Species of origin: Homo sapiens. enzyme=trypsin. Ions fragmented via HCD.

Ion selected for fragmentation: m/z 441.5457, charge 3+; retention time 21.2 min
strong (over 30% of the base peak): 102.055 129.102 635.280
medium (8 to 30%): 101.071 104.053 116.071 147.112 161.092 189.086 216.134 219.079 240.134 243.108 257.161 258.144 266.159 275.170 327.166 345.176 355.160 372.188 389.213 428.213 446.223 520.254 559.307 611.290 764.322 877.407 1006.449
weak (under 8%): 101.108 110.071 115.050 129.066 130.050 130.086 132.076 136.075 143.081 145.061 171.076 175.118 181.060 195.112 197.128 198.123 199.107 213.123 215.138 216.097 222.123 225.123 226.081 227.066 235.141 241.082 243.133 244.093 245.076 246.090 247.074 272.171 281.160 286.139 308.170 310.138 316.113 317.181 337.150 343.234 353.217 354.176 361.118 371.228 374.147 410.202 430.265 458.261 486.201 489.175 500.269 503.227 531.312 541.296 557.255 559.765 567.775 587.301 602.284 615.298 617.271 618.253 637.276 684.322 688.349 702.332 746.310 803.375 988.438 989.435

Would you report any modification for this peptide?
No modifications to list.

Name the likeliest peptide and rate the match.
* TSKELEDMNQK, probability 0.99

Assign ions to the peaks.
y1-H2O (129.102), y5 (635.280), Imm-E (102.055), y3 (389.213), y2-NH3 (258.144), a2 (161.092), Imm-M (104.053), y4 (520.254), internal-SK (216.134), b4 (446.223), y2 (275.170), b5 (559.307), y1 (147.112), y6 (764.322), y3-NH3 (372.188), y7 (877.407), internal-NQ (243.108), b4-H2O (428.213), b2 (189.086), internal-SKE (345.176), Imm-Q (101.071), y8 (1006.449), internal-SKE-H2O (327.166), y10²⁺ (611.290), internal-DM-CO (219.079), y2-H2O (257.161), b2-H2O (171.076), y1-NH3 (130.086), b3 (317.181), b7 (803.375), y5-NH3 (618.253), internal-SKEL (458.261), internal-ED (245.076), y6-H2O (746.310), internal-DM (247.074), b5-H2O (541.296), internal-SK-H2O (198.123), internal-EL-CO (215.138), y8-H2O (988.438), y9²⁺ (567.775), internal-EL-H2O (225.123), y3²⁺ (195.112), internal-MN (246.090), internal-EL (243.133), y4-NH3 (503.227), internal-DMN (361.118), y10-H2O²⁺ (602.284), a5 (531.312), internal-ED-H2O (227.066), internal-MNQ (374.147), internal-KELE (500.269), internal-DMNQ (489.175), b6 (688.349), y5-H2O (617.271), internal-KEL (371.228), internal-KEL-H2O (353.217), Imm-K (101.108)